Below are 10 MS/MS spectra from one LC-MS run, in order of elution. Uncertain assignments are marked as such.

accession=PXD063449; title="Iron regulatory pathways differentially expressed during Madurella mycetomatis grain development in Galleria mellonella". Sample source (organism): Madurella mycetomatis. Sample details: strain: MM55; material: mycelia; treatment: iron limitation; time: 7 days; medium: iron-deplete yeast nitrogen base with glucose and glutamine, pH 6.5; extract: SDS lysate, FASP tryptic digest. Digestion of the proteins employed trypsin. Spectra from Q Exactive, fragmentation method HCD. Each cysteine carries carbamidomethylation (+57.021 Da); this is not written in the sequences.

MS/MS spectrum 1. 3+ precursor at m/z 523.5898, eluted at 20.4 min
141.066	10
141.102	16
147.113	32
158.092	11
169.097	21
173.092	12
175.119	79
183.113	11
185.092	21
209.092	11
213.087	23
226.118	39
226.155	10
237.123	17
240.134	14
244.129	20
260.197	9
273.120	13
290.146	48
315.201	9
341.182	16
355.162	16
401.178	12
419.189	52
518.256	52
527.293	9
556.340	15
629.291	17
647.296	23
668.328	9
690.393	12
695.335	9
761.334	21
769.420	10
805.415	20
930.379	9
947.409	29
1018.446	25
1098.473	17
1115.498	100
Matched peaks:
m/z 141.102: int(PA-CO)
m/z 158.092: y1-NH3+
m/z 169.097: int(PA)
m/z 175.119: y1+
m/z 185.092: int(PD-CO)
m/z 213.087: int(PD)
m/z 226.118: int(PAG)
m/z 226.155: int(KP)
m/z 244.129: int(DK)
m/z 273.120: y2-NH3+
m/z 290.146: y2+
m/z 341.182: int(PDK)
m/z 355.162: int(PAGE)
m/z 401.178: y3-H2O+
m/z 419.189: y3+
m/z 518.256: y4+
m/z 629.291: y5-H2O+
m/z 647.296: y5+
m/z 761.334: y6+
m/z 930.379: y8-NH3+
m/z 947.409: y8+
m/z 1018.446: y9+
m/z 1098.473: y10-NH3+
m/z 1115.498: y10+
Interpretation: LPDKPAGENEVEDR
Estimated probability: 99%
Elemental formula: C65H105N19O26 | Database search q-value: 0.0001

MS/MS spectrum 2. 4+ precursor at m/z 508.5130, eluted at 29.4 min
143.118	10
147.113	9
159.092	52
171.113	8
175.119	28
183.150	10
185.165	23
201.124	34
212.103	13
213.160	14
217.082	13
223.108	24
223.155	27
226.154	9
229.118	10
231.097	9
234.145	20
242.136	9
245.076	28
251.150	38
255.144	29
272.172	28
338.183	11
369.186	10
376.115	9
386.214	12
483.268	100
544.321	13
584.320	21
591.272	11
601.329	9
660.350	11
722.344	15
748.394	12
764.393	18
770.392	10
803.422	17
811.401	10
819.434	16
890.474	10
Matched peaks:
m/z 159.092: imm W
m/z 175.119: y1+
m/z 201.124: int(LS)
m/z 212.103: int(PN)
m/z 223.155: a2+
m/z 226.154: int(PK)
m/z 231.097: int(TE)
m/z 242.136: y4++
m/z 251.150: b2+
m/z 255.144: y2-NH3+
m/z 272.172: y2+
m/z 338.183: b3+
m/z 369.186: y3-NH3+
m/z 386.214: y3+
m/z 483.268: y4+
m/z 584.320: y5+
m/z 770.392: y6+
m/z 890.474: b8+
Interpretation: HLSPKPTEEELWTPNPR
Estimated probability: 99%
Elemental formula: C91H139N25O28 | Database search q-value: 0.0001

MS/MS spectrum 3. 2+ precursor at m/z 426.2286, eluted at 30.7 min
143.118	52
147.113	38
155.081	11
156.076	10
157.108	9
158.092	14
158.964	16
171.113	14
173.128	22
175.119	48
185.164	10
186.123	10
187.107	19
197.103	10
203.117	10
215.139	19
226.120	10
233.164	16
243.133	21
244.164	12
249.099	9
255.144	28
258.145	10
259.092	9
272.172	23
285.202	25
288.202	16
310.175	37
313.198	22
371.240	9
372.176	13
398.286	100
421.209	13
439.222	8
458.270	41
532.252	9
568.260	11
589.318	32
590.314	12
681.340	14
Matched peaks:
m/z 143.118: a2+
m/z 147.113: y1+
m/z 171.113: b2+
m/z 310.175: y2+
m/z 372.176: int(LEE)
m/z 421.209: y3-H2O+
m/z 439.222: y3+
m/z 568.260: y4+
m/z 681.340: y5+
Interpretation: GLLEEYK
Estimated probability: 98%
Elemental formula: C39H62N8O13 | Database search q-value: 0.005

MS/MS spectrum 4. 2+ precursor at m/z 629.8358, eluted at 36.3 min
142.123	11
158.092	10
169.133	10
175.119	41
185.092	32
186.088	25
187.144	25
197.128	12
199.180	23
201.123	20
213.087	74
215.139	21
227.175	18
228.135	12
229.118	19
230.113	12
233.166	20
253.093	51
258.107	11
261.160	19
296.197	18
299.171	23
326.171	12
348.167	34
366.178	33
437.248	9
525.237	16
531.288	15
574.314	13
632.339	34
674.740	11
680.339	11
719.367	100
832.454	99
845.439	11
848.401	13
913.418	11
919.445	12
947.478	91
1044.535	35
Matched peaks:
m/z 158.092: y1-NH3+
m/z 175.119: y1+
m/z 185.092: int(PD-CO)
m/z 187.144: a2+
m/z 197.128: b2-H2O+
m/z 201.123: int(LS)
m/z 213.087: int(PD)
m/z 215.139: b2+
m/z 228.135: int(NL)
m/z 229.118: int(DL)
m/z 326.171: int(PDL)
m/z 531.288: y4+
m/z 632.339: y5+
m/z 719.367: y6+
m/z 832.454: y7+
m/z 947.478: y8+
m/z 1044.535: y9+
Interpretation: LTPDLSTENLR
Estimated probability: 99%
Elemental formula: C53H91N15O20 | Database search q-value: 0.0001

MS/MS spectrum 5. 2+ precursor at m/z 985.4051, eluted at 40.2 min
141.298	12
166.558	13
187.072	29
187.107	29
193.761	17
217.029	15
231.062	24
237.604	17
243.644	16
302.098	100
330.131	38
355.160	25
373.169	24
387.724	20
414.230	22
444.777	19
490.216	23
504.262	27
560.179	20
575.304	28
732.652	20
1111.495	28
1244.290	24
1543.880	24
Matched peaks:
m/z 187.072: b2+
m/z 302.098: b3+
m/z 330.131: int(DDV)
m/z 504.262: y4+
m/z 575.304: y5+
m/z 1111.495: y9+
Interpretation: ADDVDDVEYEEDADIEK
Estimated probability: 90%
Elemental formula: C81H120N18O39 | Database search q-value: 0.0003

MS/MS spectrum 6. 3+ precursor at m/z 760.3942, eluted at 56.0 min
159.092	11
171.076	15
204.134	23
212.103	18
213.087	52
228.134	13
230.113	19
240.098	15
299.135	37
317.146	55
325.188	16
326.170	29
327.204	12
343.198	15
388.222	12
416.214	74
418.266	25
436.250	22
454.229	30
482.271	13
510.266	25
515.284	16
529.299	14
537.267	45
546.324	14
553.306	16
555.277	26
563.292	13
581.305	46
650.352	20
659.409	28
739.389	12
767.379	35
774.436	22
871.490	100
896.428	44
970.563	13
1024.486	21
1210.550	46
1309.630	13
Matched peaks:
m/z 159.092: imm W
m/z 204.134: y2+
m/z 212.103: int(QT-H2O)
m/z 213.087: int(PD)
m/z 230.113: int(QT)
m/z 325.188: int(IQT-H2O)
m/z 326.170: int(PDI)
m/z 343.198: int(IQT)
m/z 418.266: y4+
m/z 436.250: y8++
m/z 454.229: int(PDIQ)
m/z 482.271: a5+
m/z 510.266: b5+
m/z 529.299: y5-NH3+
m/z 546.324: y5+
m/z 553.306: a6+
m/z 555.277: int(PDIQT)
m/z 563.292: b6-H2O+
m/z 581.305: b6+
m/z 659.409: y6+
m/z 739.389: a7+
m/z 767.379: b7+
m/z 774.436: y7+
m/z 871.490: y8+
m/z 896.428: b8+
m/z 970.563: y9+
m/z 1024.486: b9+
m/z 1210.550: b11+
m/z 1309.630: b12+
Interpretation: TGTLHAWEQEGVVPDIQTIGK
Estimated probability: 99%
Elemental formula: C101H159N27O33 | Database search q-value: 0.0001

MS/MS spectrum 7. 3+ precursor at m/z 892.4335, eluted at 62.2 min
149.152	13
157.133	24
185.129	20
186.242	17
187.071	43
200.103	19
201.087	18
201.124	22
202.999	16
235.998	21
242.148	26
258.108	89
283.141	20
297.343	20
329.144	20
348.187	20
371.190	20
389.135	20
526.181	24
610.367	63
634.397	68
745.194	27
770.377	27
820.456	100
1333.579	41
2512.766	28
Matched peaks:
m/z 187.071: b2+
m/z 201.124: y2-NH3+
m/z 242.148: int(AIG)
m/z 258.108: b3+
m/z 371.190: b4+
m/z 610.367: y6+
m/z 1333.579: y12+
Interpretation: GEAIAIGIAQMSTVEMSTCDHGVVAK
Estimated probability: 60%

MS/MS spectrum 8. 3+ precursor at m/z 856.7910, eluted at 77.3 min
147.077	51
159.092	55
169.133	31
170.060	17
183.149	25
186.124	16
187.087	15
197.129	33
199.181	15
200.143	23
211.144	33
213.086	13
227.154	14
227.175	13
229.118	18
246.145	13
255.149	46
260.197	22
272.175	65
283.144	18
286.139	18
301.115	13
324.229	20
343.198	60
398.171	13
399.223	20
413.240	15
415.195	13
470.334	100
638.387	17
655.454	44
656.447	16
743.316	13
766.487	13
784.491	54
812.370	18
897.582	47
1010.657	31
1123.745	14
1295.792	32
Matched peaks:
m/z 159.092: imm W
m/z 183.149: int(PL-CO)
m/z 186.124: int(GK)
m/z 199.181: int(LL-CO)
m/z 211.144: int(PL)
m/z 227.154: y4-NH3++
m/z 227.175: int(LL)
m/z 229.118: int(LD)
m/z 260.197: y2+
m/z 272.175: a2+
m/z 286.139: int(IGD)
m/z 301.115: int(DQG)
m/z 324.229: int(PLL)
m/z 399.223: int(IGDL)
m/z 413.240: int(LIEG)
m/z 415.195: b3+
m/z 470.334: y4+
m/z 655.454: y6+
m/z 766.487: y7-H2O+
m/z 784.491: y7+
m/z 897.582: y8+
m/z 1010.657: y9+
m/z 1123.745: y10+
m/z 1295.792: y12+
Interpretation: WLDQGSGEETGIGDLLIEGKPLLK
Estimated probability: 90%
Elemental formula: C115H186N28O38 | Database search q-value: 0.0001

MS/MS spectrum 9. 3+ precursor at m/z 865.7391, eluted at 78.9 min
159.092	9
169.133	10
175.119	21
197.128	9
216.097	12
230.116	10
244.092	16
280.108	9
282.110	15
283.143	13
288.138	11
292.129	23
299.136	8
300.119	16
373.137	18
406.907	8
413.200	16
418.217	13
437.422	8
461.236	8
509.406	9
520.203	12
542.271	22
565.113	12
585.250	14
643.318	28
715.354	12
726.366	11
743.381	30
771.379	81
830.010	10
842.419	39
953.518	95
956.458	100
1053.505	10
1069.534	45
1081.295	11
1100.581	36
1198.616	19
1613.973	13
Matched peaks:
m/z 175.119: y1+
m/z 216.097: int(NE-CO)
m/z 230.116: int(GAT)
m/z 244.092: int(NE)
m/z 292.129: int(YQ)
m/z 300.119: b3-H2O+
m/z 373.137: int(NEE)
m/z 413.200: b4-H2O+
m/z 520.203: int(NEEF)
m/z 542.271: y4+
m/z 585.250: b6-H2O+
m/z 643.318: y5+
m/z 771.379: y7+
m/z 842.419: y8+
m/z 956.458: y9+
m/z 1069.534: y10+
Interpretation: ESTIDGINEEFYQINAGATGFYR
Estimated probability: 90%
Elemental formula: C115H167N29O40 | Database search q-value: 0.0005

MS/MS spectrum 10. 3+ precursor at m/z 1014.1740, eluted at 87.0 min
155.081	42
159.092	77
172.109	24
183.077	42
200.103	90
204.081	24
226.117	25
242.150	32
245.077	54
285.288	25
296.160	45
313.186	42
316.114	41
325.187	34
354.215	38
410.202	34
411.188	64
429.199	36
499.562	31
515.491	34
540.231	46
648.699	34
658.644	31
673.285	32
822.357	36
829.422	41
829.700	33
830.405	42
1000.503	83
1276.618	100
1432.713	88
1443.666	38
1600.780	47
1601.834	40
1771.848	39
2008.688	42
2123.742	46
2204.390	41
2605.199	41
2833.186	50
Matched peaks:
m/z 155.081: int(GP)
m/z 159.092: imm W
m/z 172.109: a2+
m/z 183.077: b2-NH3+
m/z 200.103: b2+
m/z 226.117: int(GPA)
m/z 245.077: int(DE)
m/z 296.160: b3-NH3+
m/z 313.186: b3+
m/z 316.114: int(DEA)
m/z 325.187: int(PAGV)
m/z 410.202: b4-H2O+
m/z 411.188: b4-NH3+
m/z 429.199: int(AIDE)
m/z 540.231: b5-NH3+
m/z 829.422: y16++
m/z 1000.503: y9+
m/z 1276.618: y11+
m/z 1432.713: y13+
m/z 1600.780: y15+
m/z 1771.848: y17+
Interpretation: QAIDEAQTILWNGPAGVFEFDKFASGTK
Estimated probability: 90%
Elemental formula: C139H206N34O43 | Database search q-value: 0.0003